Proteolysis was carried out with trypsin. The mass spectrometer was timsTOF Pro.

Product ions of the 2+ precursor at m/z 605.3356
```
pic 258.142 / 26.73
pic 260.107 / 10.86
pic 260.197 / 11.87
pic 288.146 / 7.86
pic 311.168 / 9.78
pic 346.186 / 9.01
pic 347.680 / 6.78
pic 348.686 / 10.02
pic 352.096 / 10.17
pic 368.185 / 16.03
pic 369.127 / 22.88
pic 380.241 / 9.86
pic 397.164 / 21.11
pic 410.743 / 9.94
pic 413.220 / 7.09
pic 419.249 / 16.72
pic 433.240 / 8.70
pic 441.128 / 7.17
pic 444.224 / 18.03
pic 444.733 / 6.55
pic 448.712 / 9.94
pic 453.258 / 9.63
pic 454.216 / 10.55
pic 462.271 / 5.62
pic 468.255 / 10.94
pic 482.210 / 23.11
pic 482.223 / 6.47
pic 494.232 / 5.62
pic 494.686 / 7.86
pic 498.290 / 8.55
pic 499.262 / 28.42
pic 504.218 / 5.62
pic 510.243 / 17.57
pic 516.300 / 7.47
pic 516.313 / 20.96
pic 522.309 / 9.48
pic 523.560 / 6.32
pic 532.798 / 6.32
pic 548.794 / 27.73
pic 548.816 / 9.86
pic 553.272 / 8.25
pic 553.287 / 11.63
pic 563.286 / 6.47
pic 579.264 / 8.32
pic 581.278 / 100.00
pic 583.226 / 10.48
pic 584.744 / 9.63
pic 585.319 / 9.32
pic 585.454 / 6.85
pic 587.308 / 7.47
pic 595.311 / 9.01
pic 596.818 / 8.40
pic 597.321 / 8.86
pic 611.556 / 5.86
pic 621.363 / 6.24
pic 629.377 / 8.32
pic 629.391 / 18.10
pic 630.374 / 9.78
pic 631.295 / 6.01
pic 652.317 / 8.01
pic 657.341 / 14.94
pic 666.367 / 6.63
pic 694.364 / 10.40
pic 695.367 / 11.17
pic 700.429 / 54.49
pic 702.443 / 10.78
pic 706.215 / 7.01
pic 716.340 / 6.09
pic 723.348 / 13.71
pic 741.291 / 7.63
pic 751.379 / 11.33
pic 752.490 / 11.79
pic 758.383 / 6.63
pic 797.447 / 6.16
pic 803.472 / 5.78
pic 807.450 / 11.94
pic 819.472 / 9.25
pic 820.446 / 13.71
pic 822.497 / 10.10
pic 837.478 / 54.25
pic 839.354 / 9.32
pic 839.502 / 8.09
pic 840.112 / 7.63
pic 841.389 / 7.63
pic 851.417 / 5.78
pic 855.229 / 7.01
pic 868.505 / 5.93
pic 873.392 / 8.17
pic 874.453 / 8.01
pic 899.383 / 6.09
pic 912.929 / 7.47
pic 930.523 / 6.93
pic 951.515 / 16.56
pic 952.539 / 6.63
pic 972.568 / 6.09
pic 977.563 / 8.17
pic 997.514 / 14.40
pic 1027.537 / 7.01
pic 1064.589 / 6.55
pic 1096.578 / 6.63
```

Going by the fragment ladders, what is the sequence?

Neutral precursor mass: 1208.657 Da, from m/z 605.3356 at charge 2+.

From a start of water plus a proton (19.018), the y ions read from the C-terminal end:
y(n) 516.313: +497.295 = unidentified residues
y(n) 629.391: +113.078 = L/I
y(n) 700.429: +71.038 = A
y(n) 837.478: +137.049 = H
y(n) 997.514: +160.036 = C(+57.02)
y(n) 1096.578: +99.064 = V
The gap from the last y ion to the whole peptide (MH+) is 113.09, which corresponds to L/I

From a start of one proton (1.007), the b ions read from the N-terminal end:
b(n) 510.243: +509.236 = unidentified residues
b(n) 581.278: +71.035 = A
b(n) 694.364: +113.086 = L/I
b(n) 807.450: +113.086 = L/I
Last b -> MH+ - H2O (whole peptide): 384.20 = unidentified residues

Putting the steps together: LVC[Carbamidomethyl]HALL(384.20 Da). This is not a full sequence. Each L may be isoleucine.

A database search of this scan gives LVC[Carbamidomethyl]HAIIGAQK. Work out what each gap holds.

Gap 384.20 -> GAQK (384.212)
Peptide mass: 1208.670 Da (calculated).

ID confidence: 0.99
Ions assigned: b5 (581.278) | y7 (700.429) | y8 (837.478) | y9 2+ (499.262) | y10 2+ (548.794) | y2-NH3 (258.142) | internal C[Carbamidomethyl]HAI (482.210) | internal C[Carbamidomethyl]HA (369.127) | internal VC[Carbamidomethyl]H (397.164) | y5 (516.313) | y6 (629.391) | b4 (510.243) | y8 2+ (419.249) | y9 (997.514) | y8-NH3 (820.446) | b7 (807.450) | a5 (553.287) | b9 2+ (468.255) | b6 (694.364) | precursor-NH3 2+ isotope (597.321) | precursor-NH3 2+ (596.818) | b6 2+ (347.680) | a6 (666.367) | y10 (1096.578)